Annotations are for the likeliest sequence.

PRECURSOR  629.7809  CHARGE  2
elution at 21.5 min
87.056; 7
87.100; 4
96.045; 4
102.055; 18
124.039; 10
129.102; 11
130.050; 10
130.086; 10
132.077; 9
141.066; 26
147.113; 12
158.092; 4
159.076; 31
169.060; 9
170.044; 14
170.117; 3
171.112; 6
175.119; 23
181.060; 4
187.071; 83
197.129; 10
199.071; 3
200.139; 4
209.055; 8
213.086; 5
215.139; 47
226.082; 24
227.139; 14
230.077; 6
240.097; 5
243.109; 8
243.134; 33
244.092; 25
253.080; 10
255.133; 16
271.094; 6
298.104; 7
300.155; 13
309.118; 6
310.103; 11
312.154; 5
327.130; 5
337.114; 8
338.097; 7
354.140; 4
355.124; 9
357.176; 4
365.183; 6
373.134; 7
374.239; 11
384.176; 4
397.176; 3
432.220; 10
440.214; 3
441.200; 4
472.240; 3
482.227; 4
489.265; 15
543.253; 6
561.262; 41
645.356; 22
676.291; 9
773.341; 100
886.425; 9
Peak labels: 175.119 = y1 +R; 432.220 = y3 +QE; 561.262 = y4 +E; 676.291 = y5 +D; 773.341 = y6 +P; 886.425 = y7 +L; 187.071 = b2 +GE; 244.092 = b3 +G; 373.134 = b4 +E; 158.092 = y1-NH3; 543.253 = y4-H2O; 169.060 = b2-H2O; 226.082 = b3-H2O; 355.124 = b4-H2O; 159.076 = a2; 213.086 = int(PD); 300.155 = int(GEL); 102.055 = immonium E
Best hit: GEGELPDEQER (prob. 99%)
Modified residues: none
Formula: C50H79N15O23
Calculated mass: 1257.5473 Da
Mass error: -0.1 ppm
Share of listed intensity explained: 50%
Protein's organism: Priestia megaterium
Neutral mass: 1257.547 Da
Stretches of unproven order: G1-E2, Q9-E10
Looks chimeric with: IENQEGVDNIK (2+, m/z 629.82): 147.113 = y1; 243.134 = b2; 357.176 = b3; 374.239 = y3; 489.265 = y4; 645.356 = y6

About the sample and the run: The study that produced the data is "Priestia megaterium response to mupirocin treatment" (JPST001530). The sample material stems from Priestia megaterium NBRC 15308 = ATCC 14581. The sample: strain: NBRC 15308 (ATCC 14581). Proteolysis: trypsin. The instrument used was Q Exactive.